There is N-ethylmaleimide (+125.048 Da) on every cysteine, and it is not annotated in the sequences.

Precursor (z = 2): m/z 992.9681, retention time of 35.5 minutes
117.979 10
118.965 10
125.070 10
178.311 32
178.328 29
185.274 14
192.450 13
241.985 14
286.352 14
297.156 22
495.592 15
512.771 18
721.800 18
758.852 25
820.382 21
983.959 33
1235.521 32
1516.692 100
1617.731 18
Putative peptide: APGAATPALGGADDGASNASASR
Probability correct: 60%
Also possible: none found
Neutral mass: 1983.922 Da
Peak identities: y9+ = 820.382; y14+ = 1235.521; y17+ +PAL = 1516.692; y17++ = 758.852; y18+ +T = 1617.731; b4+ = 297.156; parent-H2O++ = 983.959

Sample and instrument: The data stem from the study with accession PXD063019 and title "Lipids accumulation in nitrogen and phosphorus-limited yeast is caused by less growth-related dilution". Species listed for the study: Yarrowia lipolytica and Rhodotorula toruloides. Recorded for this sample: strain: IFO0880; material: cells; method: label-free data-dependent acquisition, Orbitrap Fusion Lumos. Proteolysis was carried out with trypsin. Ions fragmented via HCD.